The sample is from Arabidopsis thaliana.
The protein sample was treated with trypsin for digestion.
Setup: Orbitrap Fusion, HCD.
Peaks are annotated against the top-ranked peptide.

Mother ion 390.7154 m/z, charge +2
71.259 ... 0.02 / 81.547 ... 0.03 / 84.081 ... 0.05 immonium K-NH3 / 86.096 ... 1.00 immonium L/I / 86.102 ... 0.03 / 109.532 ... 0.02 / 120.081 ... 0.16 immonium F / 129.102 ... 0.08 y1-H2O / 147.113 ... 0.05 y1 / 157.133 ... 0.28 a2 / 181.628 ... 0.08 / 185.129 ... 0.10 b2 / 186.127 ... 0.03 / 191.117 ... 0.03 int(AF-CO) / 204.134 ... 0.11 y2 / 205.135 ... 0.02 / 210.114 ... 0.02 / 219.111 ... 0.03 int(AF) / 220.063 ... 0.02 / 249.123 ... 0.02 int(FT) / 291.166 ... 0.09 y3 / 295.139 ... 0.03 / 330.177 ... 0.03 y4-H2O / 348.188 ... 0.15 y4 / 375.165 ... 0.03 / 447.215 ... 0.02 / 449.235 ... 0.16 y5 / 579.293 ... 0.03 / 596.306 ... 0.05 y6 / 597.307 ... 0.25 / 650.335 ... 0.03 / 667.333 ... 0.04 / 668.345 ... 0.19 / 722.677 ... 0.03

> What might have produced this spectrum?
IAFTGSGK (confidence 99%)

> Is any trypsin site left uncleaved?
Missed sites: 0.